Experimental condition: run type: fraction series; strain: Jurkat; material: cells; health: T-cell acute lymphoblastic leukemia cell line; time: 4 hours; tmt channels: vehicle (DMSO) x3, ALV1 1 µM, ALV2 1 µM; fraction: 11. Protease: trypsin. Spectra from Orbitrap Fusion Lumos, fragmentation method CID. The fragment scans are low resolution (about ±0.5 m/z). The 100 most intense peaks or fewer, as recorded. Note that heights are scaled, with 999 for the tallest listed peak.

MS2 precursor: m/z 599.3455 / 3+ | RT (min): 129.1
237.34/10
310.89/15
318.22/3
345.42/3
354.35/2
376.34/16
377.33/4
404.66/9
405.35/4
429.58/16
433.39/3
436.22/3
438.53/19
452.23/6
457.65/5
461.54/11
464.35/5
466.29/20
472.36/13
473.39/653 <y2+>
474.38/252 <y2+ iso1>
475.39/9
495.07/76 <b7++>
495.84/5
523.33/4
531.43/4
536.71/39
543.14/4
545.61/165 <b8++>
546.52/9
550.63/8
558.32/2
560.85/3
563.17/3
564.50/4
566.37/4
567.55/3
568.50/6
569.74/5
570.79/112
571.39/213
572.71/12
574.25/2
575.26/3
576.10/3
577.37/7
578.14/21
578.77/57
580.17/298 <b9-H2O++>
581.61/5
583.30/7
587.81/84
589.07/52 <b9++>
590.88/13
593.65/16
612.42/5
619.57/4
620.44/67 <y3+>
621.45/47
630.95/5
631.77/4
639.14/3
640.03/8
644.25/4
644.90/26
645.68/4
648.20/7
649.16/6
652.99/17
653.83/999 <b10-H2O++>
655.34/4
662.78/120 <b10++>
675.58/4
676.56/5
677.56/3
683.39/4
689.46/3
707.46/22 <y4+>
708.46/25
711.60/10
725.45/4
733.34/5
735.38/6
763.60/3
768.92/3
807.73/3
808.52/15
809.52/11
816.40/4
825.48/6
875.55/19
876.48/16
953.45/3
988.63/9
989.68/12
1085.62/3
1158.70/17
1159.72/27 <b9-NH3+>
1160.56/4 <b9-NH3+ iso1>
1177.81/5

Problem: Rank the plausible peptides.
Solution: [TMT6plex]-TTNESLLTSFPK[TMT6plex] (almost certain, 99%)

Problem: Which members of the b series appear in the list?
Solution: b7, b8, b9 and b10.

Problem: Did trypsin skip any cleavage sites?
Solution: No site was missed.